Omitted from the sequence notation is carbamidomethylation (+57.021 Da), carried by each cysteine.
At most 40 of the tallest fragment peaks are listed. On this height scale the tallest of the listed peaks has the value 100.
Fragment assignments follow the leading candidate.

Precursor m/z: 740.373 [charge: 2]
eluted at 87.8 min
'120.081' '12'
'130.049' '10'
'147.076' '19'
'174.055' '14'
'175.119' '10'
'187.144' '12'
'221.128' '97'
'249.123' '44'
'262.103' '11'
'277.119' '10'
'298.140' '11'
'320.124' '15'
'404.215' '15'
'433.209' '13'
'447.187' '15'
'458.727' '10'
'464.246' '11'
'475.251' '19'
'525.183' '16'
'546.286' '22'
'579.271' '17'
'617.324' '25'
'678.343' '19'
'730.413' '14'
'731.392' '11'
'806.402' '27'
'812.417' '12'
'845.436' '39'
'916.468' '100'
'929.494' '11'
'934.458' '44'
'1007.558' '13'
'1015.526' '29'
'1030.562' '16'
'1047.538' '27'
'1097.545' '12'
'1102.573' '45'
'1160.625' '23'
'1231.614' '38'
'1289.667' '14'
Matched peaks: 404.215 -> y4, 475.251 -> y5 +A, 546.286 -> y6 +A, 617.324 -> y7 +A, 730.413 -> y8 +L, 845.436 -> y9 +D, 916.468 -> y10 +A, 1102.573 -> y12 +SV, 1231.614 -> y13 +E, 249.123 -> b2 +TF, 934.458 -> b9, 447.187 -> b4-H2O, 221.128 -> a2, 277.119 -> internal-FE, 120.081 -> imm(F)
Match: TFESVADLAAAAGEK
Probability correct: 0.99
PTMs: none; Elemental formula: C64H102N16O24; Share of listed intensity explained: 58%; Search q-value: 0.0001; From protein: 3-hydroxyacyl-thioester dehydratase Z (htdZ, P9WNP3); Protein positions: 3-17; Organism: Mycobacterium tuberculosis

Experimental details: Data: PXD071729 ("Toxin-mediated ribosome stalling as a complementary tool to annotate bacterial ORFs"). Derived from Mycobacterium tuberculosis H37Rv. Digestion protease: trypsin. The experiment used Orbitrap Eclipse as its mass spectrometer.